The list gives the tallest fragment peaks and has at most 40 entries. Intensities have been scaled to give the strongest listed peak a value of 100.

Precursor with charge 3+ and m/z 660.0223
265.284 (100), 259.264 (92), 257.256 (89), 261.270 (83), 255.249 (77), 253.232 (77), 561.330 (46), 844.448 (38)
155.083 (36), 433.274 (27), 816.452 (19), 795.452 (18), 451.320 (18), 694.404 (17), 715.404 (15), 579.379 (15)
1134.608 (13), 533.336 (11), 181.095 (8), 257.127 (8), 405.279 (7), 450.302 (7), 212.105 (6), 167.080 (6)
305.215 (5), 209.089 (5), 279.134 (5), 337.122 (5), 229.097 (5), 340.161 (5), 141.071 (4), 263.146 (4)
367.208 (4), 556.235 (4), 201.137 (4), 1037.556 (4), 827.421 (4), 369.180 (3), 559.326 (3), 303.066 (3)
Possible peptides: {"[TMTpro]-QQPGEPGGQTDQK[TMTpro]": "99%"}
Mods: a TMTpro tag on the N-terminus and a TMTpro tag on K13; Molecular formula: C71[13C]14H138N20[15N]4O29; Calculated monoisotopic mass: 1977.0413 Da; Precursor error: +1.9 ppm; Share of listed intensity explained: 30%; Bond coverage: 9 of 12; Observed mass: 1977.045 Da
Interpreted peaks: y1 = 451.32, y2 = 579.38, y3 = 694.40, y4 = 795.45, y7 = 1037.56, y8 = 1134.61, b1 = 433.27, b2 = 561.33, b4 = 715.40, b5 = 844.45, b5-NH3 = 827.42, a1 = 405.28, a2 = 533.34, a5 = 816.45, internal-PGG = 212.11, internal-PGGQ = 340.16, internal-PGGQTD = 556.24, tag ion = 305.22

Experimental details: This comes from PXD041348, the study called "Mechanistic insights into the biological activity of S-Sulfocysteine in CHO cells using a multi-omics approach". Sample: Cricetulus griseus. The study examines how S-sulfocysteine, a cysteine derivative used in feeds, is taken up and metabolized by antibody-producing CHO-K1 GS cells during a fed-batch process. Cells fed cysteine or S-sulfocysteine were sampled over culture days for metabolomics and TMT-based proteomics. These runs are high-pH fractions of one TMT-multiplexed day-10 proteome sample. Sample details: run type: fraction series; strain: CHO-K1 GS; material: cells; extract: tryptic peptides, high pH reversed-phase fraction; fraction: fraction 1. The digesting enzyme was trypsin. Spectrometer: timsTOF Pro.